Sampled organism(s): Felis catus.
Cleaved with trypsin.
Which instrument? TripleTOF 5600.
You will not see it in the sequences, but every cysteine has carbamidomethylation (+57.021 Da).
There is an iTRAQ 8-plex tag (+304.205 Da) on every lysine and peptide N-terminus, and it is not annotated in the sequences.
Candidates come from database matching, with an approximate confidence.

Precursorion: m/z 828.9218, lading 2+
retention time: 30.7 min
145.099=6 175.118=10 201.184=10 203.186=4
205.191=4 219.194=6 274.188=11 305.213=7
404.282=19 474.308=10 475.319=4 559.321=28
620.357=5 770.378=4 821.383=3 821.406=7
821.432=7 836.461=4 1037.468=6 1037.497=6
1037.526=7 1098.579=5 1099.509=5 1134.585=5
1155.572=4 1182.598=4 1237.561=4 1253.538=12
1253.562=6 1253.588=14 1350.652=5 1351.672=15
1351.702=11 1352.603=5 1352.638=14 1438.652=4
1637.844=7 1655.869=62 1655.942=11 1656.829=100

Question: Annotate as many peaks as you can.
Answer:
175.118,y1 +R
274.188,y2 +V
559.321,y5 +GVE
821.406,y7 +FD
1037.497,y9 +TD
1253.562,y11 +TD
404.282,b1 +V
620.357,b3 +TD
305.213,intact tag

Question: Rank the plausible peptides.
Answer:
- VTDTDFDGVEVR, almost certain, 99%